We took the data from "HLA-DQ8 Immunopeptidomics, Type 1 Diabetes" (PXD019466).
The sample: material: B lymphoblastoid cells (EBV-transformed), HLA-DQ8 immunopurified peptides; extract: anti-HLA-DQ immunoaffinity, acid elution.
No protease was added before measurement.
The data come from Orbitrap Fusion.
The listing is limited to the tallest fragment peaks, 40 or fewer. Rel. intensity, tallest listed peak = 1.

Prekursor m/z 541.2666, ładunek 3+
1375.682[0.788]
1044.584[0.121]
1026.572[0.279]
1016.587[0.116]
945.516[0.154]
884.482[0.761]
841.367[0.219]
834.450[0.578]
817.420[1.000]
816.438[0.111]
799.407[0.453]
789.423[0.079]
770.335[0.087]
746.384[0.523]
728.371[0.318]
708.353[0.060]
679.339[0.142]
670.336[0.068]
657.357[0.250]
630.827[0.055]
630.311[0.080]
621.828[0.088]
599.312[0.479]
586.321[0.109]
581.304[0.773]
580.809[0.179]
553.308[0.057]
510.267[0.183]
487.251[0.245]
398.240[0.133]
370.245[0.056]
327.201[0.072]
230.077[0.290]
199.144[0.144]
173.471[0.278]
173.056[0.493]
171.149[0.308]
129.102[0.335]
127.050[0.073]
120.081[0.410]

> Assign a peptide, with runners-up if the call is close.
ELREAFAKVDTDGNG - very strong

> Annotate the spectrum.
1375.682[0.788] b12
1044.584[0.121] b9
1026.572[0.279] b9-H2O
1016.587[0.116] a9
945.516[0.154] b8
884.482[0.761] none
841.367[0.219] none
834.450[0.578] none
817.420[1.000] b7
816.438[0.111] none
799.407[0.453] b7-H2O
789.423[0.079] a7
770.335[0.087] none
746.384[0.523] b6
728.371[0.318] b6-H2O
708.353[0.060] none
679.339[0.142] b12-H2O(2+)
670.336[0.068] none
657.357[0.250] none
630.827[0.055] b11(2+)
630.311[0.080] none
621.828[0.088] b11-H2O(2+)
599.312[0.479] b5
586.321[0.109] none
581.304[0.773] b5-H2O
580.809[0.179] none
553.308[0.057] none
510.267[0.183] b4-H2O
487.251[0.245] none
398.240[0.133] none
370.245[0.056] none
327.201[0.072] none
230.077[0.290] y3-NH3
199.144[0.144] none
173.471[0.278] none
173.056[0.493] y2-NH3
171.149[0.308] none
129.102[0.335] none
127.050[0.073] none
120.081[0.410] immonium F

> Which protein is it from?
Plastin-2 (LCP1, P13796), residues 13 to 27.

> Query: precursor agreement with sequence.
Calculated m/z 541.2654 implies an error of +2.2 ppm.

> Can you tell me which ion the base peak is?
The peak at m/z 817.420 comes from b7, that is, the first 7 residues (ELREAFA), charge 1+.

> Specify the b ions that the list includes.
b5, b6, b7, b8, b9, b11 and b12.